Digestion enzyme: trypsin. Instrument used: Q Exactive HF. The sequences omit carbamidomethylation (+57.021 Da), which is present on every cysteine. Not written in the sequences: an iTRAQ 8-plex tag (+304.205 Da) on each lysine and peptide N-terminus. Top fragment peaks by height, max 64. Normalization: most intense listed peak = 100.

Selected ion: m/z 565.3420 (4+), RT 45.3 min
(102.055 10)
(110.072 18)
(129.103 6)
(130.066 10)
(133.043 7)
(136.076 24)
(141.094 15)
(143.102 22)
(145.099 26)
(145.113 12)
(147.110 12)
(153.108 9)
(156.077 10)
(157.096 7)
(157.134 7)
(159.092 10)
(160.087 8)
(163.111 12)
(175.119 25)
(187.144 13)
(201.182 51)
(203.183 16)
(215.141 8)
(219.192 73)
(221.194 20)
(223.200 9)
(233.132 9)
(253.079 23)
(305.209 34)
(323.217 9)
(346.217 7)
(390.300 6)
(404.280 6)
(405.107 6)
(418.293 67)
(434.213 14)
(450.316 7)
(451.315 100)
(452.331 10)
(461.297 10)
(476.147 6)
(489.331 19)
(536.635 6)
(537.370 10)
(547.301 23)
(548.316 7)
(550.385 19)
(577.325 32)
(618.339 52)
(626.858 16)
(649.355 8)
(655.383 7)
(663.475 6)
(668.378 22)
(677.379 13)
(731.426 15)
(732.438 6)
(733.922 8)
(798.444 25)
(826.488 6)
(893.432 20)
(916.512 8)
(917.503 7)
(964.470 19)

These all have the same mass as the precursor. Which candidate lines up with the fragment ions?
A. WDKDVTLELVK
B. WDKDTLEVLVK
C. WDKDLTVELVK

A. b and y ions with a match: 8 for A, 5 for B and 6 for C.

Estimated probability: 99%
Marked peaks: 451.32 y1; 618.34 b5-NH3++; 305.21 intact tag; 577.33 b4++; 798.44 b8++; 668.38 b6-H2O++; 550.39 y2; 626.86 b5++; 677.38 b6++; 159.09 immonium W; 102.06 immonium E; 733.92 b7++; 663.48 y3